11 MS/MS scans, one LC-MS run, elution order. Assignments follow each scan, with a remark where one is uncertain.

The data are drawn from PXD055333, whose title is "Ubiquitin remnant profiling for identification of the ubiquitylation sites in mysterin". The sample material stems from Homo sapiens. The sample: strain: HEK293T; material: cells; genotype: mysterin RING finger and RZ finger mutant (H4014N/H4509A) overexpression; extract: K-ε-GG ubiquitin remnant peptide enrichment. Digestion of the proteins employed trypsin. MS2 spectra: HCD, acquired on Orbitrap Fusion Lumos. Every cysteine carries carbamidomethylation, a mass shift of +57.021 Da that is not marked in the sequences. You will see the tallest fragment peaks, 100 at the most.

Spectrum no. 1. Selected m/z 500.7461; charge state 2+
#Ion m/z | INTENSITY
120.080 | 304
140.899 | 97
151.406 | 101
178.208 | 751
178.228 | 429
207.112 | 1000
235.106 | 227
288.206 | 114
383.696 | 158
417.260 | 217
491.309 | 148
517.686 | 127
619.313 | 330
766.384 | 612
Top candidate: SFFSDK(gg)R (moderate)
Labelled peaks:
120.080: imm F
207.112: a2
235.106: b2
383.696: y5(2+)
417.260: y2
619.313: y4
766.384: y5

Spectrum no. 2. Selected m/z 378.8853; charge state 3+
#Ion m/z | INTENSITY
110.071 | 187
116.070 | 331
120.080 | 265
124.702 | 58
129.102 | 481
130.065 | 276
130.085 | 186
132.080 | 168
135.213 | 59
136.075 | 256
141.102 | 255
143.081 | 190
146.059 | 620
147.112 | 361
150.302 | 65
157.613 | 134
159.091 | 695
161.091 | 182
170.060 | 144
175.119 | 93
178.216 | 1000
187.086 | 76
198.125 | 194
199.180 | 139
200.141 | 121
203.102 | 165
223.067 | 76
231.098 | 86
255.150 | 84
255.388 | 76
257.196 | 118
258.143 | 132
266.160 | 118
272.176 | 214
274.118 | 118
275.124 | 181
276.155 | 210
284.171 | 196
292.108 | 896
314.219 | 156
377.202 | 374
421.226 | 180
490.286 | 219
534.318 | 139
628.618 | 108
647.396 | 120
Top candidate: unknown

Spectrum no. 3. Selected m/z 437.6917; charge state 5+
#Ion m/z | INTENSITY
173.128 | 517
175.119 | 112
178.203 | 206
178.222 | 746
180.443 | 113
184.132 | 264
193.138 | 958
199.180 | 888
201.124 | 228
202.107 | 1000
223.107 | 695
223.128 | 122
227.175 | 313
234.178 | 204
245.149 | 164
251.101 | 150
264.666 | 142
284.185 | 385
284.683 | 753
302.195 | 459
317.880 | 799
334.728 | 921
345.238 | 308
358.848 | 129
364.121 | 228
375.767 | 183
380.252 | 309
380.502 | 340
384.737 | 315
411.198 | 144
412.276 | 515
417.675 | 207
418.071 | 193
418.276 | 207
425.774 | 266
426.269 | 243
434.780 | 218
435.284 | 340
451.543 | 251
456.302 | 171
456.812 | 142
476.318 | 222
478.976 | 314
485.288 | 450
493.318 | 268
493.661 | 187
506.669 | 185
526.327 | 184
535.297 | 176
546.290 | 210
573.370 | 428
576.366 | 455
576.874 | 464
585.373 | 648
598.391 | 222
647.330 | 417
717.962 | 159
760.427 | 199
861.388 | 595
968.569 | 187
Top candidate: unassigned

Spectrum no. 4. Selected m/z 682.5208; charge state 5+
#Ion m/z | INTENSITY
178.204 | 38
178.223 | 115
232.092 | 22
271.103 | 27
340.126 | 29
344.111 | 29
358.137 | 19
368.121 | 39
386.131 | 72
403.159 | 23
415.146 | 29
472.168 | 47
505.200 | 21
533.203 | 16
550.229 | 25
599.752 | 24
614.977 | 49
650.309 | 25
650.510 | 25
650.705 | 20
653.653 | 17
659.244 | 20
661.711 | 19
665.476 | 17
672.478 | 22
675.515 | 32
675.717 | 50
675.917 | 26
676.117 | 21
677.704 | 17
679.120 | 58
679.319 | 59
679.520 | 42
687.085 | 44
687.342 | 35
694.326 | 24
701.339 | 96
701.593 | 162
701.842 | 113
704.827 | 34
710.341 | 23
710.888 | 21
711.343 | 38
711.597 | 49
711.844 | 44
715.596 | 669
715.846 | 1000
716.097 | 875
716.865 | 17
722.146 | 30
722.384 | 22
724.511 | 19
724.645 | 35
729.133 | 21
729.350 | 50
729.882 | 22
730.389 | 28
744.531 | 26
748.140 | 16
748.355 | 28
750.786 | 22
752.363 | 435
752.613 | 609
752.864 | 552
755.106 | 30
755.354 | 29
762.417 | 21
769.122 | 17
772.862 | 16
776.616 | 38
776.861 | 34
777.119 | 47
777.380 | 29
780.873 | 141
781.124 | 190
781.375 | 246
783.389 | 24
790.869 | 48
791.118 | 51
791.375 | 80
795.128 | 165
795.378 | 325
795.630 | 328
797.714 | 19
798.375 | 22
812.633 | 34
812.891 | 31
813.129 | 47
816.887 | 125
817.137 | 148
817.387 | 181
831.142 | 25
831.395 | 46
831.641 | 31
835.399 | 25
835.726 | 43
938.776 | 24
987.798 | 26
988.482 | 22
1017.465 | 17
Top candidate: no peptide assigned

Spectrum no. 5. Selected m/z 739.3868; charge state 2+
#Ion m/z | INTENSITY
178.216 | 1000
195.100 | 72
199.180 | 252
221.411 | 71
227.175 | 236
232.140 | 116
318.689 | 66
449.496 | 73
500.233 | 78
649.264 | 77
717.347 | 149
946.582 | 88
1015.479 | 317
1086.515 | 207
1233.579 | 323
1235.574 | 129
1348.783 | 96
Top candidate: no confident match

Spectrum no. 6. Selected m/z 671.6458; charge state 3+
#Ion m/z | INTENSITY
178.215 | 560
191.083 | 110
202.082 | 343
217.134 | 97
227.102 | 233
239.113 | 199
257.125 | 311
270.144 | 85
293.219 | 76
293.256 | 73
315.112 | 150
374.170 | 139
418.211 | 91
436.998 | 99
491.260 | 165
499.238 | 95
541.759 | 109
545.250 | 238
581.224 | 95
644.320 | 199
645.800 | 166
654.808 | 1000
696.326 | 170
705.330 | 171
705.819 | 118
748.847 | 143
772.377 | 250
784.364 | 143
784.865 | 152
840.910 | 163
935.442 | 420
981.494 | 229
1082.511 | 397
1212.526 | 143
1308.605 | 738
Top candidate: no reliable match

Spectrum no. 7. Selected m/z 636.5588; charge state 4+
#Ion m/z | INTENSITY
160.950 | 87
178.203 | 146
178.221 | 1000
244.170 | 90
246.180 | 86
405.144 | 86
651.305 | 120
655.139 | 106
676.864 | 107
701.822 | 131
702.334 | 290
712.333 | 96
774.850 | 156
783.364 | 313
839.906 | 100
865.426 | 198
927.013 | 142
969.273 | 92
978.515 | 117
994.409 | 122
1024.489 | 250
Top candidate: no peptide assigned

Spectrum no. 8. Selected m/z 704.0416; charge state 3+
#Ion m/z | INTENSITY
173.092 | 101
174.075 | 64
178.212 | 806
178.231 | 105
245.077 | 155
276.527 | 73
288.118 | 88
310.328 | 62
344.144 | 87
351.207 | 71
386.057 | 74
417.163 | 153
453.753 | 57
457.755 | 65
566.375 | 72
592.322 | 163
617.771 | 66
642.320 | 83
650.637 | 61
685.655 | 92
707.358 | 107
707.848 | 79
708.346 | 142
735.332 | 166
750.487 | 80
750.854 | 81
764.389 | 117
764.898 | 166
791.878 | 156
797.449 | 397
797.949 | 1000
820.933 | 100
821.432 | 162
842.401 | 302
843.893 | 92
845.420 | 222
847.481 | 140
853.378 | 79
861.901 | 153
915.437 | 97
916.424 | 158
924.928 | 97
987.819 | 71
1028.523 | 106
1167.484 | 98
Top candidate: unidentified

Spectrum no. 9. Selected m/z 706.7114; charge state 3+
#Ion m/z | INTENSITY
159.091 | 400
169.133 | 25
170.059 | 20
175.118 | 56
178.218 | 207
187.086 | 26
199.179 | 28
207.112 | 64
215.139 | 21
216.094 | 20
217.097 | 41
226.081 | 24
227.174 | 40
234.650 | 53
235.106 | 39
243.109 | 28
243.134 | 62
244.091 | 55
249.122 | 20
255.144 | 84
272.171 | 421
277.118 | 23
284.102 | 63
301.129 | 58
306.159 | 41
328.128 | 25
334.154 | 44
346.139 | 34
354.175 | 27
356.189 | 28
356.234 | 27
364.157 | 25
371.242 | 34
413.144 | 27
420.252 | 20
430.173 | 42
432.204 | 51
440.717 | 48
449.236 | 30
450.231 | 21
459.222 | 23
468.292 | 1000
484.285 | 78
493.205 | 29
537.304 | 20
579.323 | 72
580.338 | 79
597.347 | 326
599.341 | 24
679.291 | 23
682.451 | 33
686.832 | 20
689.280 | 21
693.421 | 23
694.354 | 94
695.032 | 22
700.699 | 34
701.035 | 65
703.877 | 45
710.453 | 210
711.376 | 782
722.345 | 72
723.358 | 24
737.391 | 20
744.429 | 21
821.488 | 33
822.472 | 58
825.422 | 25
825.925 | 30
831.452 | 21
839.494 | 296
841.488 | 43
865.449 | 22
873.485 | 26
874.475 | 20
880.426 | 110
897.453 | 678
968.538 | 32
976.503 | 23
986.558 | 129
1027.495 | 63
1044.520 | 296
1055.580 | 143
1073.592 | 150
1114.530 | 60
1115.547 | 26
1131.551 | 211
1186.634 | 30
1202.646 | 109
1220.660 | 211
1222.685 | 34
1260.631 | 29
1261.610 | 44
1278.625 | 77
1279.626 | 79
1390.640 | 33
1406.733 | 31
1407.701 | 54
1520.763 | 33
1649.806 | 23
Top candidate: KNQLLLEFSFWNEPVPR as its M+1 isotope (high)
Stretches of unproven order: K1-L4
Labelled peaks:
159.091: imm W
175.118: y1
199.179: LL-CO internal
207.112: FS-CO internal
215.139: LE-CO internal
217.097: FS-H2O internal
226.081: NE-H2O internal
227.174: LL internal
234.650: y4(2+)
235.106: FS internal
243.109: NQ internal
243.134: LE internal
244.091: NE internal
249.122: EF-CO internal
255.144: y2-NH3
272.171: y2
277.118: EF internal
301.129: WN internal
306.159: FW-CO internal
334.154: FW internal
354.175: b3-NH3
356.189: y6(2+)
371.242: y3
420.252: b7(2+)
430.173: WNE internal
440.717: y7-NH3(2+)
449.236: y7(2+)
468.292: y4
484.285: b4
537.304: b9(2+)
579.323: y5-H2O
580.338: b5-NH3
693.421: b6-NH3
694.354: y6-NH3
700.699: prec-NH3(3+)
701.035: prec-NH3(3+) isotope
703.877: b11(2+)
710.453: b6
711.376: y6
821.488: b7-H2O
822.472: b7-NH3
825.422: b13(2+)
825.925: b13(2+) isotope
839.494: b7
880.426: y7-NH3
897.453: y7
968.538: b8-H2O
986.558: b8
1027.495: y8-NH3
1044.520: y8
1055.580: b9-H2O
1073.592: b9
1114.530: y9-NH3
1131.551: y9
1202.646: b10-H2O
1220.660: b10
1261.610: y10-NH3
1278.625: y10
1279.626: y10 isotope
1390.640: y11-NH3
1406.733: b11
1520.763: b12
1649.806: b13

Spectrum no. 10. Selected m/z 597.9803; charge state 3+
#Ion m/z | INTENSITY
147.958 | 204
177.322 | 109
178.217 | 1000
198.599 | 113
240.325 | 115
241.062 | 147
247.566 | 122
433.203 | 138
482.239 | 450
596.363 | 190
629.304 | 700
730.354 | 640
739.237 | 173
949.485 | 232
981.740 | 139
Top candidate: AVLEMWLSYLQPWR (low)
Labelled peaks:
730.354: b6
949.485: y7

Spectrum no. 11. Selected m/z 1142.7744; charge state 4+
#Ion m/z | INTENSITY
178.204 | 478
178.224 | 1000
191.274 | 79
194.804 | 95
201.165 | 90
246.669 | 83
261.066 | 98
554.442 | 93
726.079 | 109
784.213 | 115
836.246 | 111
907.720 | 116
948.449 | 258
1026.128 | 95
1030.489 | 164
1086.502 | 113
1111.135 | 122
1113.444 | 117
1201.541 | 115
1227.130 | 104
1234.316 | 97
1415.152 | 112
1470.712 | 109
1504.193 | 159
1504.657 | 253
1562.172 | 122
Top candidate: no confident match